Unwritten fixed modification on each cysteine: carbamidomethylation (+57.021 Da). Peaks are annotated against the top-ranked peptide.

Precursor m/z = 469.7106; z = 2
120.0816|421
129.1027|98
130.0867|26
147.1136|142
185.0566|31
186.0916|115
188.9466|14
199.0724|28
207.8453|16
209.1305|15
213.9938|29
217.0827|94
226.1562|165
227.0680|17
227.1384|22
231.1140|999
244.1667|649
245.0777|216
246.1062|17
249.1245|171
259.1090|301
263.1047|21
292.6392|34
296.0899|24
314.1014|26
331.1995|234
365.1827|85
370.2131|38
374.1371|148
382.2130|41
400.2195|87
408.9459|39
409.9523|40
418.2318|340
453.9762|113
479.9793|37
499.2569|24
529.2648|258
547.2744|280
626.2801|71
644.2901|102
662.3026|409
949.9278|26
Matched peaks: 147.11 -> y1, 244.17 -> y2, 331.20 -> y3, 418.23 -> y4, 547.27 -> y5, 662.30 -> y6, 129.10 -> y1-H2O, 130.09 -> y1-NH3, 226.16 -> y2-H2O, 227.14 -> y2-NH3, 400.22 -> y4-H2O, 529.26 -> y5-H2O, 644.29 -> y6-H2O, 259.11 -> b2-H2O, 374.14 -> b3-H2O, 249.12 -> a2, 199.07 -> int(ES-H2O), 217.08 -> int(ES), 227.07 -> int(DE-H2O), 245.08 -> int(DE), 263.10 -> int(FD), 120.08 -> immonium F
Best match: EFDESSPK
Certainty: 99%
Modifications: none | Formula: C40H59N9O17 | Precursor mass error: +4.0 ppm | Matched intensity: 70% | From protein: dTDP-D-glucose 4,6-dehydratase (TGDS, O95455) | Neutral mass: 937.407 Da

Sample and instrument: organism=Homo sapiens. The digestion used trypsin. Dissociation method: HCD.